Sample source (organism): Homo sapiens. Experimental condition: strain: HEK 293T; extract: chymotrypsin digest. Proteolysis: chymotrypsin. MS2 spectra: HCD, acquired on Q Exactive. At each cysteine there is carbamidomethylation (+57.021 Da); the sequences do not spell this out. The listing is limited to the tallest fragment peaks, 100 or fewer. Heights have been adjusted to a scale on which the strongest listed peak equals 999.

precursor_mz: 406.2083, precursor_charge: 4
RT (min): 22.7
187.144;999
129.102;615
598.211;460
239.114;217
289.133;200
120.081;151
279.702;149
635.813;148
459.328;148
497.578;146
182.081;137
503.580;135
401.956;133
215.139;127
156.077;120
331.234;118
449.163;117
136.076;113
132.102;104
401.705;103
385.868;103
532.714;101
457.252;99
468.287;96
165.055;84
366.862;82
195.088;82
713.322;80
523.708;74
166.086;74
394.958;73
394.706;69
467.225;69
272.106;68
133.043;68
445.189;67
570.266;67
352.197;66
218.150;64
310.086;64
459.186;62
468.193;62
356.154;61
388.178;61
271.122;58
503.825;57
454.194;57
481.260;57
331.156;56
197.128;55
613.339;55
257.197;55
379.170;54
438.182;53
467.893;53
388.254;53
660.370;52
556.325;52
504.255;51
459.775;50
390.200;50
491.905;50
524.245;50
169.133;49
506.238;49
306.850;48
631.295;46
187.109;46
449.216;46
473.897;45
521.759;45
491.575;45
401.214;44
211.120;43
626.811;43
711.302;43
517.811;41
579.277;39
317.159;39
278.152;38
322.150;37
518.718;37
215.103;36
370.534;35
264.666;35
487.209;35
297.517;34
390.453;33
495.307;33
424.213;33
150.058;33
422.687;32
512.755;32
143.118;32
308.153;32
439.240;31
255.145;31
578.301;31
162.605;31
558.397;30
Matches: {"HTIN[Deamidated]GHNCEVKKAL": 0.99}
Elemental formula: C68H112N22O22S
Calculated monoisotopic mass: 1620.8042 Da
Explained intensity: 30%
Backbone bonds with an ion: 12 of 13
Observed mass: 1620.804 Da
Ion assignments:
- y1, 132.10
- imm. C(cam), 133.04
- a2, 211.12
- b2, 239.11
- y5^2, 279.70
- b6-H2O^2, 322.15
- b6^2, 331.16
- y3, 331.23
- b3, 352.20
- y9^3, 366.86
- b7-H2O^2, 379.17
- y10^3, 385.87
- b7^2, 388.18
- precursor-H2O^4, 401.71
- precursor-NH3^4, 401.96
- y11^3, 424.21
- b4-H2O, 449.22
- b8-H2O^2, 459.19
- y4, 459.33
- b4, 467.23
- b8^2, 468.19
- b12^3, 473.90
- y8^2, 481.26
- b13^3, 497.58
- b5-H2O, 506.24
- b9-H2O^2, 523.71
- b5, 524.25
- b9^2, 532.71
- y5, 558.40
- y10^2, 578.30
- y11-H2O^2, 626.81
- y11^2, 635.81